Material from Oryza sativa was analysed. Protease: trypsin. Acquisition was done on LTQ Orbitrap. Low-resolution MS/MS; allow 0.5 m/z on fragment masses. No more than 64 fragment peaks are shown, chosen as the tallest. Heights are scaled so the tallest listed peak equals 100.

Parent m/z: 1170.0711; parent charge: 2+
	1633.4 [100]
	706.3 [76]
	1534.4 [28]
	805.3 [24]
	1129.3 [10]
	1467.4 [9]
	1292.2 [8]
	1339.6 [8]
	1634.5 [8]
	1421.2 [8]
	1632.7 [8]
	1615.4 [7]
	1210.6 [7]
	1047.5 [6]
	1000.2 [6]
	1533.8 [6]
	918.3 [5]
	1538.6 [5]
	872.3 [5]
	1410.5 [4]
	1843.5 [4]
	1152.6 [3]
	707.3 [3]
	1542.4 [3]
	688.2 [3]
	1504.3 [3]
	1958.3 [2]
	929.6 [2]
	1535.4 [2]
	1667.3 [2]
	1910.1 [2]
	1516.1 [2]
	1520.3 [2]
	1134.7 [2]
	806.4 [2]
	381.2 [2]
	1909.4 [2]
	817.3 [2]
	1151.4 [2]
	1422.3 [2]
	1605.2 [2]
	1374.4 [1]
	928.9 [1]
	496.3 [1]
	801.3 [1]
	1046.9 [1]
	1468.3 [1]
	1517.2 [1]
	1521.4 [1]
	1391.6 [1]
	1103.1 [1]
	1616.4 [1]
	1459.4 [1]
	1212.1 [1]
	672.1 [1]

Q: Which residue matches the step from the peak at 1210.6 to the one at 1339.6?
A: Observed 129.0, residue mass 129.0, matched to glutamate (E).

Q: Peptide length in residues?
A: Peptide length = 21 residues.

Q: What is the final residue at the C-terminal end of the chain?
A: Residue: lysine (K).

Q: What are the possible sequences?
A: C(cam)VAVLEEAGAEYEIVPLDFSK
Confidence in the match: near certain, 99%
Alternative assignments: n/a

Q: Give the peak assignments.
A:
1633.4	b15
706.3	y6
1534.4	b14
805.3	y7
1129.3	b11
1467.4	y13
1292.2	b12
1339.6	y11
1634.5	b15 13C
1421.2	b13
1615.4	b15-H2O
1210.6	y10
1047.5	y9
1000.2	b10
918.3	y8
1538.6	y14
872.3	b8
1410.5	y12
1843.5	b17
707.3	y6 13C
688.2	y6-H2O
1535.4	b14 13C
806.4	y7 13C
1422.3	b13 13C
1468.3	y13 13C
1616.4	b15-H2O 13C

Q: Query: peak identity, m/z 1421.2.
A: Ion b13 is the peak at m/z 1421.2: the first 13 residues (CVAVLEEAGAEYE), charge 1+.

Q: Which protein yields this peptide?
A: Probable glutathione S-transferase GSTF2 (GSTF2, O82451), residues 18 to 38.

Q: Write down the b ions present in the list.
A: b8, b10, b11, b12, b13, b14, b15 and b17.

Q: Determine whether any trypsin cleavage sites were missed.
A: None.